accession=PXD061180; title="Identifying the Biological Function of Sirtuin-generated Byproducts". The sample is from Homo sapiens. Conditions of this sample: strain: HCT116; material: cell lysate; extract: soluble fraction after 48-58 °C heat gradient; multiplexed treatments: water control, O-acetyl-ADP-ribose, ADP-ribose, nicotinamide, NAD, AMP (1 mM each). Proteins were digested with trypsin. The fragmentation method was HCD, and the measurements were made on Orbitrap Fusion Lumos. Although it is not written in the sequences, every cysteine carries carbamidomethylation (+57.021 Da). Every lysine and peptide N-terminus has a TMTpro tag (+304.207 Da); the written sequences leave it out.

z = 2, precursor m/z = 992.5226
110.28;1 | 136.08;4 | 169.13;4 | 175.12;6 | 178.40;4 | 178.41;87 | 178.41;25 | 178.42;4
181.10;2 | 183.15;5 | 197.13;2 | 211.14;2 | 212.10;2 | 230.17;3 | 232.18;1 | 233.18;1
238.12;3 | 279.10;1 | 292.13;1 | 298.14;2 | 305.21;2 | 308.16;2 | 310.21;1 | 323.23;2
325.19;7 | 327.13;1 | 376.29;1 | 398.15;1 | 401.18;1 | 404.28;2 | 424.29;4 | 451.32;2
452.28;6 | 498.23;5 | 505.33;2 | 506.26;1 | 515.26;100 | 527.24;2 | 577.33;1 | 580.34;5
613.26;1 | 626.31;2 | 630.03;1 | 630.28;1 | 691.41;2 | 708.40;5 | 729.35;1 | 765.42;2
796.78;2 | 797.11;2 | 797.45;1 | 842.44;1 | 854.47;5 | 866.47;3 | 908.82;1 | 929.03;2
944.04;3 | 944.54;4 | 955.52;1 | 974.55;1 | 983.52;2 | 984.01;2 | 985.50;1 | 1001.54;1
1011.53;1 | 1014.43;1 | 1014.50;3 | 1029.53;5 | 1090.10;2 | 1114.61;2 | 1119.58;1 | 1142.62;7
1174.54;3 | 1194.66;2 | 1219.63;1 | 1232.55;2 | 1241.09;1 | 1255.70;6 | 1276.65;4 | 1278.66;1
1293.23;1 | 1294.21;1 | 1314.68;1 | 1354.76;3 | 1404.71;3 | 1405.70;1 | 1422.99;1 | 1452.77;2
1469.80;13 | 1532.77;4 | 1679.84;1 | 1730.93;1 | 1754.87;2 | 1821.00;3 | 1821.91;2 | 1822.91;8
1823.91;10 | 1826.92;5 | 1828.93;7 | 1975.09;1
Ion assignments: imm(Y) (136.08); y1 (175.12); internal PN (212.10); intact tag (305.21); internal DPN (327.13); y3-NH3 (401.18); a1 (424.29); b1 (452.28); y4-NH3 (498.23); y4 (515.26); b2 (580.34); y5-NH3 (613.26); y5 (630.28); b3 (708.40); y6 (729.35); b4 (765.42); y7 (842.44); b5 (866.47); y8 (955.52); p-H2O^2+ (983.52); p-NH3^2+ (984.01); a6 (1001.54); b6-H2O (1011.53); b6 (1029.53); b7 (1142.62); y10 (1219.63); b8 (1255.70); y11 (1276.65); b9 (1354.76); y12 (1404.71); b10-NH3 (1452.77); b10 (1469.80); y13 (1532.77)
Matches:
1) FQQGTYLLVDPNER: high
Modified residues: only the fixed ones | Monoisotopic mass: 1983.0386 Da | Matched intensity: 44% | Backbone bonds with an ion: 11 of 13 | Source protein: Exosome complex component RRP45 (EXOSC9, Q06265) | Position in protein: 199-212 | Neutral mass: 1983.031 Da